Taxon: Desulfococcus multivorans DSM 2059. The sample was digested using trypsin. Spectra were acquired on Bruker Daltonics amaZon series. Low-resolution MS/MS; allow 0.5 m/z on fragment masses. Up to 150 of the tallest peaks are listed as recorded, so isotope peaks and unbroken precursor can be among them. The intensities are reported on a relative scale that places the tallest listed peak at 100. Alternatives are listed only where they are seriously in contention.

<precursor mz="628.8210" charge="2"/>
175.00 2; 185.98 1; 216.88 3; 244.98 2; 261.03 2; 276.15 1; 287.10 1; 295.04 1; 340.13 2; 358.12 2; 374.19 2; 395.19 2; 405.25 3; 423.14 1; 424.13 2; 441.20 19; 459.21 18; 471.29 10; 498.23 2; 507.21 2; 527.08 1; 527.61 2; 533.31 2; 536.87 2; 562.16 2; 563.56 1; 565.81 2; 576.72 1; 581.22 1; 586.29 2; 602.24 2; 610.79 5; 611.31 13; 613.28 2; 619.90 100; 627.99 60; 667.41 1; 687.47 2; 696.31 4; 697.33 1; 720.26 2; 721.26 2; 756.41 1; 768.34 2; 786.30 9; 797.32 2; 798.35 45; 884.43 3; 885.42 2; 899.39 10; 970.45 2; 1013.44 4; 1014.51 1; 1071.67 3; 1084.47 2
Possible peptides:
1) GQTATPDDPLNK, near certain, 99%
Molecular formula: C52H85N15O21 | Theoretical neutral mass: 1255.6044 Da | Precursor error: +18.3 ppm | Intensity explained: 59% | Backbone bonds with an ion: 6 of 11 | Source protein: CBS domain containing protein (dsmv_3625, S7UFD9) | Order not shown by the fragments: G1-T3, P6-D7, L10-K12
Peak labels:
b4: 358.12
y3: 374.19
b5-18: 441.20
b5: 459.21
y4: 471.29
y5: 586.29
precursor-18(2+): 619.90
b8-18: 768.34
b8: 786.30
y7: 798.35
y8: 899.39
y9: 970.45